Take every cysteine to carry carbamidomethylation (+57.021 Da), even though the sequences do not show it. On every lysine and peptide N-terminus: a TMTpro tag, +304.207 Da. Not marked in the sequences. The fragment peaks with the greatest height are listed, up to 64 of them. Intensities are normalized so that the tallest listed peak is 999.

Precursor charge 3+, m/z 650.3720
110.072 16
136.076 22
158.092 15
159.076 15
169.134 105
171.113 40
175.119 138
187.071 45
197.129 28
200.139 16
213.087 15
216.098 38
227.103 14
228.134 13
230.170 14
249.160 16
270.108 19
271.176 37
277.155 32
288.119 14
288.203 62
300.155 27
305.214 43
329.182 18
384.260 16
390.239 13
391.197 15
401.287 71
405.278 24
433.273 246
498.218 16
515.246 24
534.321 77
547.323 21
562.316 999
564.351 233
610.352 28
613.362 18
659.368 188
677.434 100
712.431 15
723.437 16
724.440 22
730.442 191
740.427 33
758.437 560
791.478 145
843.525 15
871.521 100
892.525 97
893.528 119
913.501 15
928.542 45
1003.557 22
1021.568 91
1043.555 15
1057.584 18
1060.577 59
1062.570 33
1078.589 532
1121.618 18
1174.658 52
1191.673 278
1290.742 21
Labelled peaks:
y1 +R: 175.119
y2 +L: 288.203
y3 +L: 401.287
y4 +Y: 564.351
y5 +I: 677.434
y6 +N: 791.478
y7 +T: 892.525
y8 +E: 1021.568
y9 +G: 1078.589
y10 +L: 1191.673
y11 +V: 1290.742
b1 +Q: 433.273
b2 +E: 562.316
b3 +P: 659.368
b4 +V: 758.437
b5 +L: 871.521
b6 +G: 928.542
b7 +E: 1057.584
y1-17: 158.092
y2-17: 271.176
y3-17: 384.260
y4-17: 547.323
y8-18: 1003.557
y9-18: 1060.577
y10-17: 1174.658
b4-18: 740.427
a1: 405.278
a2: 534.321
a4: 730.442
a5: 843.525
int. GE-28: 159.076
int. PV-28: 169.134
int. LG: 171.113
int. GE: 187.071
int. PV: 197.129
int. NI-28: 200.139
int. TN: 216.098
int. EP: 227.103
int. NI: 228.134
int. IY-28: 249.160
int. GET-18: 270.108
int. IY: 277.155
int. GET: 288.119
int. LGE: 300.155
int. TNI: 329.182
int. IYL: 390.239
int. NIY: 391.197
imm(Y): 136.076
tag ion: 305.214
ID: QEPVLGETNIYLLR
How sure: 99%
Modifications: only the fixed ones | Molecular formula: C82[13C]7H146N20[15N]2O26 | Error: -0.6 ppm | Backbone bonds with an ion: 13 of 13 | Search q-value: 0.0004 | Protein match: [histone H3]-lysine(4) N-trimethyltransferase (SMYD1, A0A9F2WFV7) | Protein positions: 335-348 | Protein's organism: Python bivittatus | Order not fixed by the main ion series: none

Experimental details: The sample comes from Python bivittatus. Sample conditions: material: heart ventricle tissue; mixed: pooled feeding timepoints (TMT multiplex). Enzymatic digestion was performed using trypsin. The experiment used Q Exactive HF-X as its mass spectrometer. Multiply charged fragments may be listed at their singly charged m/z, since the data were charge-deconvoluted.